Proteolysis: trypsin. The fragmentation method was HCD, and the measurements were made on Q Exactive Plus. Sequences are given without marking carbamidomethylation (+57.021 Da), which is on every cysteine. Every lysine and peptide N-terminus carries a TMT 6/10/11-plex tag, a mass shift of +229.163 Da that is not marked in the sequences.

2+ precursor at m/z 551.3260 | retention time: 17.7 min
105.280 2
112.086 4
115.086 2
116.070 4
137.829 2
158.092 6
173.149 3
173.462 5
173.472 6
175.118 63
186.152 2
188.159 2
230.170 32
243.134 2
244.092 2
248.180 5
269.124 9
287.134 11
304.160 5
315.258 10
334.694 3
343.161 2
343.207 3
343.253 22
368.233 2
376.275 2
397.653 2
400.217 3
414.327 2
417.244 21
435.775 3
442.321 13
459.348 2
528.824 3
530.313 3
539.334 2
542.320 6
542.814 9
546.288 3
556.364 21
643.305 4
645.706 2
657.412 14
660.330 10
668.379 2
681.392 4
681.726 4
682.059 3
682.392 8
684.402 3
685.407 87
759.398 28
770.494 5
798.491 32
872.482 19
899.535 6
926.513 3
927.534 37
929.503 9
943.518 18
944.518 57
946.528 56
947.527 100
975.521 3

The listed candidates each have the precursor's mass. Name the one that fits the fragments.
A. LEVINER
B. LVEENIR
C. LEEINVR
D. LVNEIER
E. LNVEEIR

Answer: D
In terms of matched b and y ions, the counts are 6 for A, 6 for B, 4 for C, 12 for D and 8 for E.

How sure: confident, 99%
What each peak is: b4 (685.407), y1 (175.118), b6 (927.534), tag ion (230.170), b5 (798.491), y6 (759.398), b1 (343.253), b3 (556.364), y3 (417.244), a4 (657.412), b2 (442.321), y2-NH3 (287.134), a1 (315.258), y5 (660.330), precursor-NH3(2+) (542.814), precursor-H2O(2+) (542.320), a6 (899.535), y1-NH3 (158.092), a5 (770.494), y2 (304.160), y5-NH3 (643.305), immonium R-NH3 (112.086), y4 (546.288), y3-NH3 (400.217), a2 (414.327), b3-NH3 (539.334), internal-VNE (343.161), internal-NE (244.092), internal-EI (243.134), b4-NH3 (668.379)